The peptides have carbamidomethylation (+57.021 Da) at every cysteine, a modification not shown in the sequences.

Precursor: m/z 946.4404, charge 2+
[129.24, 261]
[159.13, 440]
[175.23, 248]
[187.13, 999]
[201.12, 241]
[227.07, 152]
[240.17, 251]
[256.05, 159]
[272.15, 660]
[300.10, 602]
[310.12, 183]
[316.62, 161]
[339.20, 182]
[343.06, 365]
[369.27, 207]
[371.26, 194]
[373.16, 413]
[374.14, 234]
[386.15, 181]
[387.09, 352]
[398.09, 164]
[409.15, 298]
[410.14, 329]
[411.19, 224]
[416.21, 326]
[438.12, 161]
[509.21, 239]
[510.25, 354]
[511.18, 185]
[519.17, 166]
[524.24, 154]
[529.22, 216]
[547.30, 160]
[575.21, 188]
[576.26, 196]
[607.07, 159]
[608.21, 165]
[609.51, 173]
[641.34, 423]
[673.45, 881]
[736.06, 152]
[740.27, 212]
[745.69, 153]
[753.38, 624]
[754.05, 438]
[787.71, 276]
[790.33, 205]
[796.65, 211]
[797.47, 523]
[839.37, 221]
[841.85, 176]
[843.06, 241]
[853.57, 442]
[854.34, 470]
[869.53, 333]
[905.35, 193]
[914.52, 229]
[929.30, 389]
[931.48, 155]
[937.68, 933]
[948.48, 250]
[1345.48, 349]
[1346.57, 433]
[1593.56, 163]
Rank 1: SVLSCPSYEEVMHTPR
Certainty: 0.99
Not ruled out: n/a
Mods: only the fixed ones | Precursor mass error: +3.1 ppm | Bonds covered: 10 of 15 | Neutral mass: 1890.866 Da | Termini: one end was not made by the enzyme | Residues whose order the peaks leave open: S1-V2, P6-E9, T14-P15
Peak assignments:
187.13: b2
937.68: parent-H2O^2
673.45: y11^2
272.15: y2 or a3
753.38: y12^2
300.10: b3
853.57: y14^2
159.13: a2
641.34: y5
373.16: y3
510.25: y4
387.09: b4
1345.48: y11
869.53: y7
175.23: y1
529.22: b5-H2O
740.27: y6
369.27: b4-H2O
519.17: a5
547.30: b5

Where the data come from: Proteolysis was carried out with trypsin. Fragmented by HCD. Expect fragment mass errors of up to 0.5 m/z.